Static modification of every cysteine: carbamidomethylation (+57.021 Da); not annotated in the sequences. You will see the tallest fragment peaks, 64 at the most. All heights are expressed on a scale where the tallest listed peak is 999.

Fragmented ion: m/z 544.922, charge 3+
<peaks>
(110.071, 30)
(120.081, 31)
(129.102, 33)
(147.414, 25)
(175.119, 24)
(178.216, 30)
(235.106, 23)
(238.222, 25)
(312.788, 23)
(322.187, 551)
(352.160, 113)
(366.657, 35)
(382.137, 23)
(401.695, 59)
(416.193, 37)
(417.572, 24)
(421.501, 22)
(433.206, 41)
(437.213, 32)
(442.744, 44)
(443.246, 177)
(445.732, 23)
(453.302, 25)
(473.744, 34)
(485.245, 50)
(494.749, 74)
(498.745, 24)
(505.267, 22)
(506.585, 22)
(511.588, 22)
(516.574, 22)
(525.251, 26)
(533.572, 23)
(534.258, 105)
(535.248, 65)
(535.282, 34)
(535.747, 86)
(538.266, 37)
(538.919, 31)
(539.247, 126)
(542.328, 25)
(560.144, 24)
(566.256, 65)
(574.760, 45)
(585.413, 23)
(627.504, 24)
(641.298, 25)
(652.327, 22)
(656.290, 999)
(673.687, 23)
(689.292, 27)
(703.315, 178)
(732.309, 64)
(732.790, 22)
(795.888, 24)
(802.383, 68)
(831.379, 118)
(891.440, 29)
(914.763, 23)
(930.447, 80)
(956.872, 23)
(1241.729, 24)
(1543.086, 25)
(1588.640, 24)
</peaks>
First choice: VRNDSCVVHEDFR
Estimated confidence: near certain
PTMs: only the fixed ones
Chemical formula: C67H105N23O23S
Theoretical neutral mass: 1631.7474 Da
Backbone bonds with an ion: 9 of 12
Precursor neutral mass: 1631.744 Da
Peak identities:
<peaks>
(110.071, 30) <imm(H)>
(120.081, 31) <b2-NH3++>
(129.102, 33) <?>
(147.414, 25) <?>
(175.119, 24) <y1+>
(178.216, 30) <?>
(235.106, 23) <?>
(238.222, 25) <?>
(312.788, 23) <?>
(322.187, 551) <y2+>
(352.160, 113) <y5++>
(366.657, 35) <b6++>
(382.137, 23) <internal-HED>
(401.695, 59) <y6++>
(416.193, 37) <b7++>
(417.572, 24) <?>
(421.501, 22) <?>
(433.206, 41) <?>
(437.213, 32) <y3+>
(442.744, 44) <?>
(443.246, 177) <?>
(445.732, 23) <?>
(453.302, 25) <?>
(473.744, 34) <?>
(485.245, 50) <b4+>
(494.749, 74) <?>
(498.745, 24) <?>
(505.267, 22) <?>
(506.585, 22) <?>
(511.588, 22) <?>
(516.574, 22) <?>
(525.251, 26) <b9-H2O++>
(533.572, 23) <?>
(534.258, 105) <b9++>
(535.248, 65) <?>
(535.282, 34) <?>
(535.747, 86) <?>
(538.266, 37) <?>
(538.919, 31) <p-H2O+++>
(539.247, 126) <p-NH3+++>
(542.328, 25) <?>
(560.144, 24) <?>
(566.256, 65) <y4+>
(574.760, 45) <y9++>
(585.413, 23) <?>
(627.504, 24) <?>
(641.298, 25) <?>
(652.327, 22) <?>
(656.290, 999) <b11++>
(673.687, 23) <?>
(689.292, 27) <y11++>
(703.315, 178) <y5+>
(732.309, 64) <b6+>
(732.790, 22) <?>
(795.888, 24) <?>
(802.383, 68) <y6+>
(831.379, 118) <b7+>
(891.440, 29) <?>
(914.763, 23) <?>
(930.447, 80) <b8+>
(956.872, 23) <?>
(1241.729, 24) <?>
(1543.086, 25) <?>
(1588.640, 24) <?>
</peaks>

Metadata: Dissociation method: HCD. The sample consists of synthetic peptides.